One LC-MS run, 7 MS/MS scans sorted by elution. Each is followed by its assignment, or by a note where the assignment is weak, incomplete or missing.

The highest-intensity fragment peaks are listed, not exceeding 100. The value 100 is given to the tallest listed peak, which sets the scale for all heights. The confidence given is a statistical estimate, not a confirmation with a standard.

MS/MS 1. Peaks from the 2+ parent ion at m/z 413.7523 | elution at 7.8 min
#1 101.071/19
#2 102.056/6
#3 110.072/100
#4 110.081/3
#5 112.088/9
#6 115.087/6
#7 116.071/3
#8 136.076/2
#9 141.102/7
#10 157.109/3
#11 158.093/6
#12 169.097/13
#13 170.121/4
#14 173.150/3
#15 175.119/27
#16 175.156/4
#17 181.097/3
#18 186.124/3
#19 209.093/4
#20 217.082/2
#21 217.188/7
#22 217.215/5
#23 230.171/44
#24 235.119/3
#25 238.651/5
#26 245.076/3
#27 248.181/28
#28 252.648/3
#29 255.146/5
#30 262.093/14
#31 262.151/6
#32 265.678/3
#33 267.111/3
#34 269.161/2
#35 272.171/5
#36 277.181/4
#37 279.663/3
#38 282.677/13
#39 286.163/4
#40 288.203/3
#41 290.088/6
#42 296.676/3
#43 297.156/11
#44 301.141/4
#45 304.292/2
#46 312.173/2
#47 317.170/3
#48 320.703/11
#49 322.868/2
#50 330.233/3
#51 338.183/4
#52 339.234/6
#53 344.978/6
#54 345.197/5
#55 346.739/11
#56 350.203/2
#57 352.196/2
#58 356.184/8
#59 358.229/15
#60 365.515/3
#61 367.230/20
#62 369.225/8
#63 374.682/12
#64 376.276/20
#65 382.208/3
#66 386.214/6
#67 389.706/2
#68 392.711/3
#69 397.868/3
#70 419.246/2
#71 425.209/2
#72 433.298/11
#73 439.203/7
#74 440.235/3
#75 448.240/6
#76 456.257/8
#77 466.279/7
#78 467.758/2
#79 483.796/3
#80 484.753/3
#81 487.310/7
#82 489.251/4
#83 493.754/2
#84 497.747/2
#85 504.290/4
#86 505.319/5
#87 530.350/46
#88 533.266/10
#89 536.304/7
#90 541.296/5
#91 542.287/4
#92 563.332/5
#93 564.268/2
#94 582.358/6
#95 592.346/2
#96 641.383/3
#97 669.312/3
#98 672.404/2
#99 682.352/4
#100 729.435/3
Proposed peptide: unassigned

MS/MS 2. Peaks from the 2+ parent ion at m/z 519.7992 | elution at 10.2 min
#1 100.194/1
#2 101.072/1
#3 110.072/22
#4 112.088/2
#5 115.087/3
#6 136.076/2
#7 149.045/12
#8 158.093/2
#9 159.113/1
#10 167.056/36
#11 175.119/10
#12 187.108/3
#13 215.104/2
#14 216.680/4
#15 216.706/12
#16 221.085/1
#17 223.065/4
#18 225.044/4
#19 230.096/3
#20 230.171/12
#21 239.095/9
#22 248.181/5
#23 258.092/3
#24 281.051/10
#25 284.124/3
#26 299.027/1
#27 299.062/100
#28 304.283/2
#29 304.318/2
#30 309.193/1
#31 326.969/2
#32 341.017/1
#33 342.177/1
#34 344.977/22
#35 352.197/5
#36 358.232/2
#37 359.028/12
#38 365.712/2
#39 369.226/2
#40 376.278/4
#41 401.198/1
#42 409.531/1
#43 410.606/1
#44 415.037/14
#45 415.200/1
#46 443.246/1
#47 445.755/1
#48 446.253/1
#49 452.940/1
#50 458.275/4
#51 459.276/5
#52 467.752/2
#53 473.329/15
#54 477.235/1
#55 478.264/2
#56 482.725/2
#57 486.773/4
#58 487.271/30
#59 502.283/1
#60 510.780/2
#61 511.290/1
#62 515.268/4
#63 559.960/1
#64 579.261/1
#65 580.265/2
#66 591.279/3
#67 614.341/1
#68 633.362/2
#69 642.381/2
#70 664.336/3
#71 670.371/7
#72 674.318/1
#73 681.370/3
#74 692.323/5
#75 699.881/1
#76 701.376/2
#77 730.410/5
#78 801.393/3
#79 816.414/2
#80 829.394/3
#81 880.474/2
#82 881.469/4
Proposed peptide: no confident match

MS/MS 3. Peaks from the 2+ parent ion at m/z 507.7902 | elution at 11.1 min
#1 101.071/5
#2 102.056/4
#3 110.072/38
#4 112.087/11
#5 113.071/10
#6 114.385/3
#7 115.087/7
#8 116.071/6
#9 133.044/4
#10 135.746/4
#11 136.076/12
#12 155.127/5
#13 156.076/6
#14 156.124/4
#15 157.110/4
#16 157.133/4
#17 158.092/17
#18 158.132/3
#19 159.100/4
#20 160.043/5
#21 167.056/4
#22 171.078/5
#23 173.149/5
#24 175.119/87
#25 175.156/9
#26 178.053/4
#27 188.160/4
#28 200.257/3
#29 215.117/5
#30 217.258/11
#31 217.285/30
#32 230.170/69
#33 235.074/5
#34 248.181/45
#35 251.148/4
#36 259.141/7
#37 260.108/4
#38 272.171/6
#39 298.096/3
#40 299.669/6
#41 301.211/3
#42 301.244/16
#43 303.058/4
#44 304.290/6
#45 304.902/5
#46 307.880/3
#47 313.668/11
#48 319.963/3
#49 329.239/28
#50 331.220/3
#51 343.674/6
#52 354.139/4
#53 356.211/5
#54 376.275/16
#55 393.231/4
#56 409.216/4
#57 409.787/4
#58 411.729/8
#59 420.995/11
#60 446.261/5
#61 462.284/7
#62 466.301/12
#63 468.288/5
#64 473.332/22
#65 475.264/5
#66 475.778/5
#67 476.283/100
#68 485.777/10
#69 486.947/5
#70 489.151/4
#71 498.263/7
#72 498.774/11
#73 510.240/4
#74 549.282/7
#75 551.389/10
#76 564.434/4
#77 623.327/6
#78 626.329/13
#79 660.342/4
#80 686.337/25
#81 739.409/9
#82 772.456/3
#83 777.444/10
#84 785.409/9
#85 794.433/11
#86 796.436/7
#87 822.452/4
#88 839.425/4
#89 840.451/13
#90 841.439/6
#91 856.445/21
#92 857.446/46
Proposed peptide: no confident match

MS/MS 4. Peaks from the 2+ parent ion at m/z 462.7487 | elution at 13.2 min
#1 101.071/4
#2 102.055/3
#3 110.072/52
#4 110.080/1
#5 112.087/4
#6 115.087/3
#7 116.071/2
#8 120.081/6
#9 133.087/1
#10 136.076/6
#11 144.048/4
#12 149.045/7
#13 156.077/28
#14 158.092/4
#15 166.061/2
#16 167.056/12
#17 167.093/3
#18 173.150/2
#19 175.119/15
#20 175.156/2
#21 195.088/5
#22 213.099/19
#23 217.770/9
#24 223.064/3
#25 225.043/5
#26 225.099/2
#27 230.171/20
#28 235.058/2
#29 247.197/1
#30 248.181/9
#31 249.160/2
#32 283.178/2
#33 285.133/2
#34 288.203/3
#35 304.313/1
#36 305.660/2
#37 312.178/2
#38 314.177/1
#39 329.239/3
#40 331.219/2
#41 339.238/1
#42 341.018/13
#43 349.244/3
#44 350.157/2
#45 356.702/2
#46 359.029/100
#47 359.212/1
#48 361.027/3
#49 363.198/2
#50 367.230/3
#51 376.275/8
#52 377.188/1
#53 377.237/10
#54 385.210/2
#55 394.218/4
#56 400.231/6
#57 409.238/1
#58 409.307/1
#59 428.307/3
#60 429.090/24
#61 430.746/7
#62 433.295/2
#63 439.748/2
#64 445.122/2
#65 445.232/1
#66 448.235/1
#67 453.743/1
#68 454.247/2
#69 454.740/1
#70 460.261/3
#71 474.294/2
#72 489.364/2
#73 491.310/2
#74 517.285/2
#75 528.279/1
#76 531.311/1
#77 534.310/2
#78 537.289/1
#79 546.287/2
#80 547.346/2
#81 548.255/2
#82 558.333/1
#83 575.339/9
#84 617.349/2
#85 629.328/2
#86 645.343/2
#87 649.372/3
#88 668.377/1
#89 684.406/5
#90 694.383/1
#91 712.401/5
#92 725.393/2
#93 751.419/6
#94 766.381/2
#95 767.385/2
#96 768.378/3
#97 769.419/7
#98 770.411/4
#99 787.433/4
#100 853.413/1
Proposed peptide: none found

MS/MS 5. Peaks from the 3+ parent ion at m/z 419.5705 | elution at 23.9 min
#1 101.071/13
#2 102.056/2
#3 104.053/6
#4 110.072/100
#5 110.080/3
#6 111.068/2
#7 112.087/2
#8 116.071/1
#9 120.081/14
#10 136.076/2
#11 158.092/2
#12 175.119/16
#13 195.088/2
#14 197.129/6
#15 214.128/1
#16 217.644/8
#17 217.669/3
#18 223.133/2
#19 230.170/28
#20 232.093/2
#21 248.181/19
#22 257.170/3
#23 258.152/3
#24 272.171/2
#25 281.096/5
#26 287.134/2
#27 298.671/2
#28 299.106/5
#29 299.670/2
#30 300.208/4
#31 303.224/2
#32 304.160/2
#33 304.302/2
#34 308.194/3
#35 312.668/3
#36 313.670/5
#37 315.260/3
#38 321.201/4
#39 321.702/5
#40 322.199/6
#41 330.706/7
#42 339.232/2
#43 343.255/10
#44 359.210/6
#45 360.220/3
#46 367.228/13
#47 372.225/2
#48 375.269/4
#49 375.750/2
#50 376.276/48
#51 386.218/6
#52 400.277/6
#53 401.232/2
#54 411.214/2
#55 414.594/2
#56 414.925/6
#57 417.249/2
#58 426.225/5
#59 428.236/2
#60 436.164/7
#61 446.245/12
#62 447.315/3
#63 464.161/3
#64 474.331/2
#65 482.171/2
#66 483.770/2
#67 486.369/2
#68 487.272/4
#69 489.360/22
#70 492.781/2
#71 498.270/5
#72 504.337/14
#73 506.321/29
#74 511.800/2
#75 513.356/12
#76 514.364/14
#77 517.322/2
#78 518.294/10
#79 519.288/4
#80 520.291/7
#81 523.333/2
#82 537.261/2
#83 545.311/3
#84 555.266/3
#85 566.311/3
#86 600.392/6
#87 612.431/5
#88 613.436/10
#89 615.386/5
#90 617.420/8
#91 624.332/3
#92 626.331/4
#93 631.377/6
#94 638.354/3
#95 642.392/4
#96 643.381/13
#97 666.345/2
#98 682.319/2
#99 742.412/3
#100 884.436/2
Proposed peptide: (+229.16)-HMQITIER
ID confidence: probable, 90%
Assignments:
101.071: imm. Q
102.056: imm. E
104.053: imm. M
110.072: imm. H
112.087: imm. R-NH3
158.092: y1-NH3
175.119: y1
230.170: whole tag
287.134: y2-NH3
304.160: y2
313.670: b3^2+
339.232: a1
367.228: b1
417.249: y3
498.270: b2
518.294: y4
626.331: b3
631.377: y5
742.412: y6-NH3

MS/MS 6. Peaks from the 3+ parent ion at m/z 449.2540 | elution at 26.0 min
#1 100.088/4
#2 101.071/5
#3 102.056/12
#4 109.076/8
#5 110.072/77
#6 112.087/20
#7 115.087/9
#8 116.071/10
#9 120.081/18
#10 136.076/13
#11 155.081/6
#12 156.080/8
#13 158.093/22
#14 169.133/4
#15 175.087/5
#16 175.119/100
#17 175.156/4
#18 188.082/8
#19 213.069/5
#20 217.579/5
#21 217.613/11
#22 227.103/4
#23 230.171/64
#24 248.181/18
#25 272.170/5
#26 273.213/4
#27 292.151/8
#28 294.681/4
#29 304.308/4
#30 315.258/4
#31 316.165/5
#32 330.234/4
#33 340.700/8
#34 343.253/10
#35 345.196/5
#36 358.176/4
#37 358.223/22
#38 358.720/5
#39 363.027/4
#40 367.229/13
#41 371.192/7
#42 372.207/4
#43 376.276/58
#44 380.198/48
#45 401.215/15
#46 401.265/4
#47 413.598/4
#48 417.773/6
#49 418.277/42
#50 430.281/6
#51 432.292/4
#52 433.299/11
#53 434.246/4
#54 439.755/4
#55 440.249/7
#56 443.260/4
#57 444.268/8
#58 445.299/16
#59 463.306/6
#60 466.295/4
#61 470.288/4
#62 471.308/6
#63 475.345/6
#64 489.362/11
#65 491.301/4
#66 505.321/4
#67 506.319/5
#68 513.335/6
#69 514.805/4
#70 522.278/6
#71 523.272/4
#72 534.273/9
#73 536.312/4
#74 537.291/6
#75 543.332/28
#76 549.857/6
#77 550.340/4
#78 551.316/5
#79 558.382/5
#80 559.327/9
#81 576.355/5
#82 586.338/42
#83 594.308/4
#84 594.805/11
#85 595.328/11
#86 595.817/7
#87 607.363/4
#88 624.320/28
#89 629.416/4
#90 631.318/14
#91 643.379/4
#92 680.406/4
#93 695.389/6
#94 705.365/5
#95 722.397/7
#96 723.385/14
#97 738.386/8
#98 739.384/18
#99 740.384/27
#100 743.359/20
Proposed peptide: (+229.16)-LSERPPFDR
ID confidence: possible, 55%
Alternative assignments: none of these [possible, 45%]
Assignments:
102.056: imm. E
112.087: imm. R-NH3
120.081: imm. F
158.093: y1-NH3
175.119: y1
230.171: whole tag
315.258: a1
316.165: y5^2+
343.253: b1
358.223: b4^2+
430.281: b2
534.273: y4
559.327: b3
631.318: y5

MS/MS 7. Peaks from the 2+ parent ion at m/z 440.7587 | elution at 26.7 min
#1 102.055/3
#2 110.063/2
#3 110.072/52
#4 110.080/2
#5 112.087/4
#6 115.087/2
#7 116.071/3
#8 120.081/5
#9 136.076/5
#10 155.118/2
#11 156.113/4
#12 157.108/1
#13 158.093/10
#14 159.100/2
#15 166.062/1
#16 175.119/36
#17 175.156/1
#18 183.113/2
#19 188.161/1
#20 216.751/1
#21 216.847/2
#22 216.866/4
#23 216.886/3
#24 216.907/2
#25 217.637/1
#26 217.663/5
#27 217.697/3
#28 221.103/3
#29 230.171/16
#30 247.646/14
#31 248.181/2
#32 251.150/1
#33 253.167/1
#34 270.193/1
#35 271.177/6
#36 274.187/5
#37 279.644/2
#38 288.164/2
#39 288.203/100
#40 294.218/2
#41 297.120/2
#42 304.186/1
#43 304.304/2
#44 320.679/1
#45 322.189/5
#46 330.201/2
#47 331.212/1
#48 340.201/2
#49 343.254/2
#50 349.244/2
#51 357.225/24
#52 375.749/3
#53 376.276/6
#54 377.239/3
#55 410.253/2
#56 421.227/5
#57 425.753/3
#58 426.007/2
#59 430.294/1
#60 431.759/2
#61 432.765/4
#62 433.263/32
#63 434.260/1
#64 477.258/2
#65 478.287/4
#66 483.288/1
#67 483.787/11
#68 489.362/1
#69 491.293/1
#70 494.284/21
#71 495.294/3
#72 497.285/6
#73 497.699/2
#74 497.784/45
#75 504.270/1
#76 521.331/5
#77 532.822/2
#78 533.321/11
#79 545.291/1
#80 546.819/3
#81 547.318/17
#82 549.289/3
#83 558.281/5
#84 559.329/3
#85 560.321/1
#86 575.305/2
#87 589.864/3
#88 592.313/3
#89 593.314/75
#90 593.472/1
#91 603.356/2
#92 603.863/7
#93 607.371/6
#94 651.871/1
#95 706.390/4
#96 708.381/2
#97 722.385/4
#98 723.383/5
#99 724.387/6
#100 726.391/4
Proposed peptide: unidentified

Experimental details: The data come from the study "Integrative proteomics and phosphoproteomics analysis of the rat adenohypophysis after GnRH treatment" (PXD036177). Species of origin: Rattus norvegicus. The sample: material: adenohypophysis; multiplexed conditions: negative control and GnRH (gonadorelin) treated. Proteins were cut into peptides with trypsin. Instrument = Q Exactive HF; fragmentation = HCD.